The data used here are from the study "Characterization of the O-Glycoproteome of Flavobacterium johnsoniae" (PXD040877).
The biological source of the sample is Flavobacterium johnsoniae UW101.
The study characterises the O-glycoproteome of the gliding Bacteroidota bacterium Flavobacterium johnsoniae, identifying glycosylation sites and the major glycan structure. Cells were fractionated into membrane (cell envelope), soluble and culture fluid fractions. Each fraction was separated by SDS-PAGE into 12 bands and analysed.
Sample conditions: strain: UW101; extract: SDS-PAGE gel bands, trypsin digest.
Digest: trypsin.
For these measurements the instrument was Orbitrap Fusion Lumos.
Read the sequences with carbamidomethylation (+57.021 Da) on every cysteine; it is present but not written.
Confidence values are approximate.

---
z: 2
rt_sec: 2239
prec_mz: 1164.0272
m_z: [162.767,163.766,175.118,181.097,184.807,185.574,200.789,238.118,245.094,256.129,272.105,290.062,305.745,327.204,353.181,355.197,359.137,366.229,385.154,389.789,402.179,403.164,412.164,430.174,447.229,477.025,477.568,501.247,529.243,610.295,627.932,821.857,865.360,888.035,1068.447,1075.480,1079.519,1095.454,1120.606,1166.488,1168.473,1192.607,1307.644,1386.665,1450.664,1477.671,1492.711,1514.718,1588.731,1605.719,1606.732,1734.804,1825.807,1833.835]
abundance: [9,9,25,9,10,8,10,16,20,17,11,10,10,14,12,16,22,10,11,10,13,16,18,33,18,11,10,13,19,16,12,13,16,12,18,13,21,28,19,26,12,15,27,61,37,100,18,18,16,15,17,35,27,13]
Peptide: [+43.0058]-MPSAVGYQPTLATEM[+15.9949]GAMQER (outside chance) or [+43.0058]-MPSAVGYQPTLATEMGAM[+15.9949]QER (outside chance)
The doubt is over which residue is modified.
Precursor neutral mass: 2326.040 Da
Fragment annotation under the best match:
175.12 → y1
272.11 → b2
359.14 → b3
402.18 → a4
412.16 → b4-H2O
430.17 → b4
501.25 → a5
529.24 → b5
1068.45 → y9
1075.48 → b10
1386.67 → y13-CH4SO
1450.66 → y13
1514.72 → y14-CH4SO
1734.80 → y16-CH4SO